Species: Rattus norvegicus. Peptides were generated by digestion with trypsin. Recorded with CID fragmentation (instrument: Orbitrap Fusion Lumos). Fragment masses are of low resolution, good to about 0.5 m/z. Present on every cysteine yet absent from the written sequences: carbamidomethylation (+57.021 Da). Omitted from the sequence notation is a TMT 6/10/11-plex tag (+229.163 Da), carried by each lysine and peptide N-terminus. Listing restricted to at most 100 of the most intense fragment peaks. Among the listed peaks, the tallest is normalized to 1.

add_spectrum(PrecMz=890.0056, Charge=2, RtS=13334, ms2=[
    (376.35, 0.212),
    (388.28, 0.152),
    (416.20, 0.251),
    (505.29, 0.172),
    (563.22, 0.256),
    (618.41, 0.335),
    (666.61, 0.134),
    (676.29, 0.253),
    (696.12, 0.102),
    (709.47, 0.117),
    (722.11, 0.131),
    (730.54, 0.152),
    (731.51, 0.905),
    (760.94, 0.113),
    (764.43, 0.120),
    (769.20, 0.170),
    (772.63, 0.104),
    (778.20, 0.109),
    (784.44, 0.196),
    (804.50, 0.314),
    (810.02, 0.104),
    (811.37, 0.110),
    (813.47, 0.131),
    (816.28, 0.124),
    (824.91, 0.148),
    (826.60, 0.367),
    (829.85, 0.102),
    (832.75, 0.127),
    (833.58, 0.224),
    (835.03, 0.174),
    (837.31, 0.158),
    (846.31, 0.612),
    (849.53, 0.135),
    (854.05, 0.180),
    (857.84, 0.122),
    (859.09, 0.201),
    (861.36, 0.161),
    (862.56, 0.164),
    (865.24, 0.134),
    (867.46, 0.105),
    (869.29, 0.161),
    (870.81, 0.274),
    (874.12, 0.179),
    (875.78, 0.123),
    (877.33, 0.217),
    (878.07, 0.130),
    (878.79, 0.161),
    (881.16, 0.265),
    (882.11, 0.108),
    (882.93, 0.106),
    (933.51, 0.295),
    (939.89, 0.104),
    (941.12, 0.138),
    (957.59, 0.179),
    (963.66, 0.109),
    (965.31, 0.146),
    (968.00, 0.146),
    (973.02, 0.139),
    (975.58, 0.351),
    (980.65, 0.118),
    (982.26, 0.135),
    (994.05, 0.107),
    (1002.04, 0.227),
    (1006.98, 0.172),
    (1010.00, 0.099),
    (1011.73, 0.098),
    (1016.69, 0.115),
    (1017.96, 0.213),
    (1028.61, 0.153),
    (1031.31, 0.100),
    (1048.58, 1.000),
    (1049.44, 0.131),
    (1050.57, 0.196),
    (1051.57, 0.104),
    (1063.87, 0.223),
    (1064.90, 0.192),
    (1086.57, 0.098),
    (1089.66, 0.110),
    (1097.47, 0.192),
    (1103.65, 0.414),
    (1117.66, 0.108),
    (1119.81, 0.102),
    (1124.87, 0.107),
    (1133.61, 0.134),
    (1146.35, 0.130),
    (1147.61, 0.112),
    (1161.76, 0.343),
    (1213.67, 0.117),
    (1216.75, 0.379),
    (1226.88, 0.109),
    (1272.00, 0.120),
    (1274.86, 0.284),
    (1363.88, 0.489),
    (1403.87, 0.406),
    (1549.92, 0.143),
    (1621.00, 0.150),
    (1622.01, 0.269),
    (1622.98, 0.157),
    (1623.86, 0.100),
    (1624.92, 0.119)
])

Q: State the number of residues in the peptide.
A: The peptide has 10 residues.

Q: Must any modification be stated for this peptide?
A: No modifications to list.

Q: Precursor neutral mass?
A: Neutral mass = 2 × (m/z − 1.00728) = 1777.997 Da.

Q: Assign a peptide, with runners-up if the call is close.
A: WFLQEDILEK
Reliability: 99%

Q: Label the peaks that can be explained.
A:
376.35 y1
388.28 a1
416.20 b1
505.29 y2
563.22 b2
618.41 y3
676.29 b3
731.51 y4
804.50 b4
881.16 p-H2O++
933.51 b5
957.59 y6-H2O
975.58 y6
1048.58 b6
1049.44 b6 iso1
1086.57 y7-NH3
1103.65 y7
1161.76 b7
1216.75 y8
1363.88 y9
1403.87 b9